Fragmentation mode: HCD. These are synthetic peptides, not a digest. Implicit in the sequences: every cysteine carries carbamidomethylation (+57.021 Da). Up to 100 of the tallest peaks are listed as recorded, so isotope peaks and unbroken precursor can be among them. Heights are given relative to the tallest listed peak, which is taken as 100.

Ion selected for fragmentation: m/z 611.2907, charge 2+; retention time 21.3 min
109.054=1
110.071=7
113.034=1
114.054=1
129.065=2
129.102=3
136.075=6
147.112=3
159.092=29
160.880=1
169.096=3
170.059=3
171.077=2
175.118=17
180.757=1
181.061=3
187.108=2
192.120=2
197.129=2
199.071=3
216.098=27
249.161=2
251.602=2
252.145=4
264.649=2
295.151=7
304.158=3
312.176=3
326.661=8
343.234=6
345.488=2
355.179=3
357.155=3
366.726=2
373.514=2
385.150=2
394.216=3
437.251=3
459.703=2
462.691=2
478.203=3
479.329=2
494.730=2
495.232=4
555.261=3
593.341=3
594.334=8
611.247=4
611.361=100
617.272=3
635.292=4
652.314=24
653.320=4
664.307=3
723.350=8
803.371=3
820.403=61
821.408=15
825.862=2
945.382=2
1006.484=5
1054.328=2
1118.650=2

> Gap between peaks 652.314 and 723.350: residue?
The residue mass of alanine (A) is 71.037, which matches the gap of 71.036.

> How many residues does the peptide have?
11 residues long.

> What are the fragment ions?
110.07 immonium H, 159.09 immonium W, 169.10 int. PA, 175.12 y1, 199.07 b2-NH3, 216.10 b2, 304.16 y2, 326.66 y6++, 385.15 b3-NH3, 478.20 int. PGGHE, 495.23 y9-NH3++, 555.26 y5, 635.29 y6-NH3, 652.31 y6, 653.32 y6 isotope, 723.35 y7, 803.37 y8-NH3, 820.40 y8, 821.41 y8 isotope, 1006.48 y9

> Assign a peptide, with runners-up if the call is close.
1. TNWPAPGGHER - 0.99

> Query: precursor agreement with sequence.
The error is -1.5 ppm relative to the theoretical m/z of 611.2916.

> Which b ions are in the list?
b2.

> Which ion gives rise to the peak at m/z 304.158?
The annotation at m/z 304.158 is y2, which stands for the last 2 residues (ER), charge 1+.